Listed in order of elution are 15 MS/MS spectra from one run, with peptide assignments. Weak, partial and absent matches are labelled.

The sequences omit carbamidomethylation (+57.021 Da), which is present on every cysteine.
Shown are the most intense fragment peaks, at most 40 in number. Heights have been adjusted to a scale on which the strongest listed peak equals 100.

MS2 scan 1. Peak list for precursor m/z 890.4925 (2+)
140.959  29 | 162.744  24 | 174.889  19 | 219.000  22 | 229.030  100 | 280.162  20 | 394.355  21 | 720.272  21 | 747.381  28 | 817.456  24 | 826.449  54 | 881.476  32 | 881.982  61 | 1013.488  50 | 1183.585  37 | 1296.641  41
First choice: KNIKLGIHEDSQNRK
Probability: 90%
Measured neutral mass: 1778.970 Da
Annotation: 747.38 (y6) | 817.46 (b14²⁺) | 826.45 (y14²⁺) | 881.48 (p-H2O²⁺) | 881.98 (p-NH3²⁺) | 1013.49 (y8) | 1183.59 (y10) | 1296.64 (y11)

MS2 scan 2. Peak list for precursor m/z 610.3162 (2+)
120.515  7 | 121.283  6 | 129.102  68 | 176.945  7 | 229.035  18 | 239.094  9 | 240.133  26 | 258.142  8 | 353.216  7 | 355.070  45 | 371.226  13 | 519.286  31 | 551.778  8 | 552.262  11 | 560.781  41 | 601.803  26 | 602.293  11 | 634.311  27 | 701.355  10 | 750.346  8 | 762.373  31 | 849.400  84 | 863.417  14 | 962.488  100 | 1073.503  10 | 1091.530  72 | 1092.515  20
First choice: KELSQDSTGRV
Probability: 99%
Measured neutral mass: 1218.618 Da
Annotation: 240.13 (b2-H2O) | 258.14 (b2) | 353.22 (b3-H2O) | 371.23 (b3) | 519.29 (y5) | 551.78 (b10²⁺) | 601.80 (p-NH3²⁺) | 634.31 (y6) | 701.36 (b6) | 762.37 (y7) | 849.40 (y8) | 962.49 (y9) | 1073.50 (y10-H2O) | 1091.53 (y10)

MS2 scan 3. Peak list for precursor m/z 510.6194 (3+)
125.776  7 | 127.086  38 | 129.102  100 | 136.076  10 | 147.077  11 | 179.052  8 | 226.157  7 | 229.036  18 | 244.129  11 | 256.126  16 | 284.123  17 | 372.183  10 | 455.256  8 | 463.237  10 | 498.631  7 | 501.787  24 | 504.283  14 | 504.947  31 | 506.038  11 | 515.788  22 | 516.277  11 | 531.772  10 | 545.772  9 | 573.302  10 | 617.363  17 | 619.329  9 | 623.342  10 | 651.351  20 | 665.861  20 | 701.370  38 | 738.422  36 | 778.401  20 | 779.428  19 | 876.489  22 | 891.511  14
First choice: KAGKDGPPKSFREL
Probability: 99%
Measured neutral mass: 1528.836 Da
Annotation: 504.95 (p-NH3³⁺) | 515.79 (y9²⁺) | 573.30 (y10²⁺) | 651.35 (y5) | 665.86 (y12²⁺) | 701.37 (y13²⁺) | 779.43 (y6) | 876.49 (y7)

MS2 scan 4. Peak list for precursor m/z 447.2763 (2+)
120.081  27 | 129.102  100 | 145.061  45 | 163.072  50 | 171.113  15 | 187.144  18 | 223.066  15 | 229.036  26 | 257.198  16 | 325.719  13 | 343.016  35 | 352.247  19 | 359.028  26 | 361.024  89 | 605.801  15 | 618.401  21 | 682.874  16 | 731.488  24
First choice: KKFLTLGS
Probability: 90%
Measured neutral mass: 892.538 Da
Annotation: 120.08 (immonium F) | 145.06 (y2-H2O) | 163.07 (y2) | 257.20 (b2) | 618.40 (b5) | 731.49 (b6)

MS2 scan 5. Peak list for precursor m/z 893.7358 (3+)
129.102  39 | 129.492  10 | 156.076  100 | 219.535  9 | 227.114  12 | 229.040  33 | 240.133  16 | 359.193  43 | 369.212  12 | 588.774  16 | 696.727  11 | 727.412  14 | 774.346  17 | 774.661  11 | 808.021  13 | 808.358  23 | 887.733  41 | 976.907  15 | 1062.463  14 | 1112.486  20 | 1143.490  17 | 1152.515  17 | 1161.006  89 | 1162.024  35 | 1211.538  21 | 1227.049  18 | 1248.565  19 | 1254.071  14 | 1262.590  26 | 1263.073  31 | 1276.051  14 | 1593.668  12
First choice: KETPTGLTEEAACDEGQRTFGSSAH
Probability: 90%
Measured neutral mass: 2678.186 Da
Annotation: 156.08 (y1) | 227.11 (y2) | 240.13 (b2-H2O) | 359.19 (b3) | 369.21 (int PTGL) | 588.77 (y11²⁺) | 727.41 (b7) | 774.35 (y22³⁺) | 808.02 (y23³⁺) | 808.36 (b15-NH3²⁺) | 887.73 (p-H2O³⁺) | 976.91 (y18²⁺) | 1112.49 (y21²⁺) | 1152.52 (y22-NH3²⁺) | 1161.01 (y22²⁺) | 1211.54 (y23²⁺) | 1227.05 (b23²⁺) | 1254.07 (b24-NH3²⁺) | 1262.59 (b24²⁺) | 1276.05 (y24²⁺) | 1593.67 (y15)

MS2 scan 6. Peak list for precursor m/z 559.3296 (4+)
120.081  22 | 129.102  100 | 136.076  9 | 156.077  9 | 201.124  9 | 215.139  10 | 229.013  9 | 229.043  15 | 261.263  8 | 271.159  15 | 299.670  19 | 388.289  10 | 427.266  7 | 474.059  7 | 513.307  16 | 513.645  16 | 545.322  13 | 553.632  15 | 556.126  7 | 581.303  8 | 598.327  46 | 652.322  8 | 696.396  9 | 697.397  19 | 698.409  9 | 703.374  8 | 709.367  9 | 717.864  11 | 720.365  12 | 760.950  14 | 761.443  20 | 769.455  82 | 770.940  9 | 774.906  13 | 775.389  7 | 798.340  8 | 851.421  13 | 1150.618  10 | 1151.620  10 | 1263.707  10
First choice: KGLQNGVPGLRLIQQEDIKK
Probability: 90%
Measured neutral mass: 2233.289 Da
Annotation: 129.10 (y1-H2O) | 271.16 (b5²⁺) | 299.67 (b6²⁺) | 388.29 (y3) | 427.27 (b4) | 513.31 (y13³⁺) | 513.65 (y13³⁺ isotope) | 581.30 (b6-NH3) | 598.33 (b6) | 697.40 (b7) | 760.95 (y13-NH3²⁺) | 769.46 (y13²⁺)

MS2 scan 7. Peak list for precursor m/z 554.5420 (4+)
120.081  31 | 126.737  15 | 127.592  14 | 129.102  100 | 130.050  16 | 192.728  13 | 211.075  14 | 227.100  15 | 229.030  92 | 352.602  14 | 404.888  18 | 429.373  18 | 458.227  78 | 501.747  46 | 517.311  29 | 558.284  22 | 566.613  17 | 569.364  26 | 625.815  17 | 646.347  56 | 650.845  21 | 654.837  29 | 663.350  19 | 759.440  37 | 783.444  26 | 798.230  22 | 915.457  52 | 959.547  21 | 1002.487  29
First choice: KLLVDVDESTLSPEEQKER
Probability: 60%
Measured neutral mass: 2214.139 Da
Annotation: 458.23 (y7²⁺) | 501.75 (y8²⁺) | 558.28 (y9²⁺) | 569.36 (b5) | 650.85 (b12²⁺) | 915.46 (y7) | 1002.49 (y8)

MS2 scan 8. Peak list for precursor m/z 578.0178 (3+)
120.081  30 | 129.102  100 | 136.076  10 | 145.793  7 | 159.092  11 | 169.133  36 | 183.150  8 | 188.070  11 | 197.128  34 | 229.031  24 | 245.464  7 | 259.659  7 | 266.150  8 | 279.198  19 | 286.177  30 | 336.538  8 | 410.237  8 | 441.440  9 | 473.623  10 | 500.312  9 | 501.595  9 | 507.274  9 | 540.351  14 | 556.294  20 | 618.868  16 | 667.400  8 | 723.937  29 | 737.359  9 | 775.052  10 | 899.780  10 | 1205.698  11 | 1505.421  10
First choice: KIANILKDKDPPIPVA
Probability: 90%
Measured neutral mass: 1731.032 Da
Annotation: 286.18 (y3) | 410.24 (b4-NH3) | 540.35 (b5) | 618.87 (b11²⁺) | 667.40 (b12²⁺) | 723.94 (b13²⁺)

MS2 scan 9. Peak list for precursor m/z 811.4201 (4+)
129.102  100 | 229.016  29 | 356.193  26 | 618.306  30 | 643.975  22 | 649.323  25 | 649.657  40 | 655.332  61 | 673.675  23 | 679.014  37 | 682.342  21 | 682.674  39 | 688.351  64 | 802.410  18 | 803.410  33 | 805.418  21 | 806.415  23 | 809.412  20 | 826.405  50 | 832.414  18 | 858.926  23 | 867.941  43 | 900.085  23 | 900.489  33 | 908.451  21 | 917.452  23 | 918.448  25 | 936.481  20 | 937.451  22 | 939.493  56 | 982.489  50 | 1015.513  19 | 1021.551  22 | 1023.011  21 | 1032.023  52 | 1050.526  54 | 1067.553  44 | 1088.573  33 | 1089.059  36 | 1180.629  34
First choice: KRASSSGSASKSDKDLETQVIQLNEQVHSL
Probability: 90%
Measured neutral mass: 3241.651 Da
Annotation: 356.19 (y3) | 655.33 (b19³⁺) | 688.35 (b20³⁺) | 803.41 (b16²⁺) | 806.42 (b23³⁺) | 826.41 (y7) | 832.41 (b9) | 858.93 (b17-H2O²⁺) | 867.94 (b17²⁺) | 918.45 (b18²⁺) | 939.49 (y8) | 982.49 (b19²⁺) | 1023.01 (b20-H2O²⁺) | 1032.02 (b20²⁺) | 1050.53 (y9-NH3) | 1067.55 (y9) | 1088.57 (b21²⁺) | 1180.63 (y10)

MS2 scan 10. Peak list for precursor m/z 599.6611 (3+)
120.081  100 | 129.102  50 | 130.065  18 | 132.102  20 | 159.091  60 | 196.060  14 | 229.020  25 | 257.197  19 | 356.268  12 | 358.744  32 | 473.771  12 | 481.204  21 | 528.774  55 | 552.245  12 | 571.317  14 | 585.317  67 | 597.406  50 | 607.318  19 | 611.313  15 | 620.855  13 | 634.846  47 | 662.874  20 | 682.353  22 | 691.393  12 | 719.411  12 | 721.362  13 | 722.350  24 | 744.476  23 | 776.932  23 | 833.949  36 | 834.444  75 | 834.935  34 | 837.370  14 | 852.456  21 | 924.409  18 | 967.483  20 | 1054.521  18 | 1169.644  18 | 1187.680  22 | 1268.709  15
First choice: KGRVAVGSDADLVIWNP
Probability: 90%
Measured neutral mass: 1795.961 Da
Annotation: 159.09 (immonium W) | 528.77 (b11²⁺) | 585.32 (b12²⁺) | 611.31 (y5-NH3) | 634.85 (b13²⁺) | 691.39 (b14²⁺) | 834.94 (y16²⁺) | 852.46 (b9-H2O) | 1169.64 (b12) | 1268.71 (b13)

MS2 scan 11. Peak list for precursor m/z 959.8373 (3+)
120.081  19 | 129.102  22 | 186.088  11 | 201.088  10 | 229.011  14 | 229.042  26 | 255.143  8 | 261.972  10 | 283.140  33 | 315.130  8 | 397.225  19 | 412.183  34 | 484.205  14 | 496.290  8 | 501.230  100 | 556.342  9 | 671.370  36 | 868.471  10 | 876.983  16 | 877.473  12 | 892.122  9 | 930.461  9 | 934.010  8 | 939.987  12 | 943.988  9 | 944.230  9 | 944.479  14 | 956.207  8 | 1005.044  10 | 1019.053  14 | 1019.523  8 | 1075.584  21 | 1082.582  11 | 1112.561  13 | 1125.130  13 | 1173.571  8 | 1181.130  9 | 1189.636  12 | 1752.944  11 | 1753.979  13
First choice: KSVQIDPSEQKTLANLPWIVEPGQEA
Probability: 60%
Measured neutral mass: 2876.490 Da
Annotation: 201.09 (y2-H2O) | 283.14 (int PGQ) | 315.13 (int GQE) | 397.23 (int LPW) | 412.18 (int EPGQ) | 484.21 (y5-NH3) | 496.29 (int PWIV) | 501.23 (y5) | 556.34 (b5) | 671.37 (b6) | 868.47 (b16-NH3²⁺) | 876.98 (b16²⁺) | 1112.56 (b10) | 1752.94 (b16)

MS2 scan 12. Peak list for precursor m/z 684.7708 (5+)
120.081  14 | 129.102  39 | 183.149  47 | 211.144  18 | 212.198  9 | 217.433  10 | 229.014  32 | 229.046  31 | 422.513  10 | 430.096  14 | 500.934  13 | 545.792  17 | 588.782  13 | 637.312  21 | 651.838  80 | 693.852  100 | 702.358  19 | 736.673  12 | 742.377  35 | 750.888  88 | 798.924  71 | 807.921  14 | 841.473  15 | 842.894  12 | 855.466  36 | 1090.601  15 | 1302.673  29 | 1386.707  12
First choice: KLTQDSRMESPIPILPLPTPDAETEKLIRM
Probability: 90%
Measured neutral mass: 3418.818 Da
Annotation: 183.15 (int PI-CO) | 211.14 (int PI) | 500.93 (y13³⁺) | 545.79 (y9²⁺) | 588.78 (b10²⁺) | 637.31 (b11²⁺) | 651.84 (y11²⁺) | 693.85 (b12²⁺) | 702.36 (y12²⁺) | 742.38 (b13²⁺) | 750.89 (y13²⁺) | 798.92 (b14²⁺) | 855.47 (b15²⁺) | 1090.60 (y9) | 1302.67 (y11) | 1386.71 (b12)

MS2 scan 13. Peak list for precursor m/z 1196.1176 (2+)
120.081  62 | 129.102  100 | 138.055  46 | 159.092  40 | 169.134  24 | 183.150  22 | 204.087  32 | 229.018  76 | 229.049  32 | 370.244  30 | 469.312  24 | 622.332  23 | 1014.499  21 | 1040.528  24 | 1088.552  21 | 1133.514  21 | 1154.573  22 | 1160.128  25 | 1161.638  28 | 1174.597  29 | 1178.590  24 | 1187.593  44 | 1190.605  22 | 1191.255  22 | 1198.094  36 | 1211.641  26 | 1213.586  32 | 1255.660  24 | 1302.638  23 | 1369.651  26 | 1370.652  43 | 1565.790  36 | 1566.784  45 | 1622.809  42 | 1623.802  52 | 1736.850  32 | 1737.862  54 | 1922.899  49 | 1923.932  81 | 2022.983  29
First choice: KQIVWNGPVGVFEWEAFARGT
Probability: 90%
Measured neutral mass: 2390.221 Da
Annotation: 120.08 (immonium F) | 159.09 (immonium W) | 370.24 (b3) | 469.31 (b4) | 622.33 (y6) | 1161.64 (b11-NH3) | 1187.59 (p-NH3²⁺) | 1213.59 (y10) | 1369.65 (y12) | 1370.65 (y12 isotope) | 1565.79 (y14) | 1566.78 (y14 isotope) | 1622.81 (y15) | 1623.80 (b14-NH3) | 1736.85 (y16) | 1737.86 (y16 isotope) | 1922.90 (y17)

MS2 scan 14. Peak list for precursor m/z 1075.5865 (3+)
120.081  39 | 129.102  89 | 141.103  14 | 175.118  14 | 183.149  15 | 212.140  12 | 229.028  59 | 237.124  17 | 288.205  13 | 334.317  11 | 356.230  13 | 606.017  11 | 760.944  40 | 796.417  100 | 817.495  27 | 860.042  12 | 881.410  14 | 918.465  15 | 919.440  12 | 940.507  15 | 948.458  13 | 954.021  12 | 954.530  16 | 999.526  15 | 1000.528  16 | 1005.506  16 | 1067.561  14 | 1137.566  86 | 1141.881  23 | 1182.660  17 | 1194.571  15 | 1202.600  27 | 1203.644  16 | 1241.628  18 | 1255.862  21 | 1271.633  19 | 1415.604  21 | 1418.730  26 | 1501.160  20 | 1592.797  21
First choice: KILVAEGTRDVPIGAIICITVGKPEDIEAF
Probability: 60%
Measured neutral mass: 3223.738 Da
Annotation: 120.08 (immonium F) | 237.12 (y2) | 356.23 (b7²⁺) | 760.94 (b15²⁺) | 796.42 (y14²⁺) | 817.50 (b16²⁺) | 948.46 (y8) | 1005.51 (y9)

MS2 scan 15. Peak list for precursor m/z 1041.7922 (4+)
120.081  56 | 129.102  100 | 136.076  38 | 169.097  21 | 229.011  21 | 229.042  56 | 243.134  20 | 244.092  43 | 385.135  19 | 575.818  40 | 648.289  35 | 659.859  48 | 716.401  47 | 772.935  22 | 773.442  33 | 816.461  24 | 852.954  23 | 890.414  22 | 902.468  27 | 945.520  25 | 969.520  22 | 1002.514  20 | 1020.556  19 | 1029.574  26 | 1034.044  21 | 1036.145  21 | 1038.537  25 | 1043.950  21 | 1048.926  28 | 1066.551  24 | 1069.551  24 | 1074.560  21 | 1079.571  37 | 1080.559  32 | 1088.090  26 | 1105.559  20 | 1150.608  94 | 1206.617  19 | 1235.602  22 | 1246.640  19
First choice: KAVDHINSTIAPALISSGLSVVEQEKLDNLMLELDGTEN
Probability: 60%
Measured neutral mass: 4163.140 Da
Annotation: 244.09 (y2-H2O) | 575.82 (b11²⁺) | 648.29 (y6) | 659.86 (b13²⁺) | 716.40 (b14²⁺) | 772.94 (b15²⁺) | 773.44 (b15²⁺ isotope) | 816.46 (b16²⁺) | 890.41 (y8) | 1029.57 (b21-NH3²⁺) | 1079.57 (b10) | 1150.61 (b11)

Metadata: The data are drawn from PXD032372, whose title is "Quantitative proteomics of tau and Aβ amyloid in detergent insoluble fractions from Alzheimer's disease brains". Taxon: Homo sapiens. Sample conditions: material: frontal cortex; clinical group: Alzheimer's disease. Protein digestion was performed with Lys-N. The instrument in this experiment was Orbitrap Eclipse; ions were fragmented by HCD.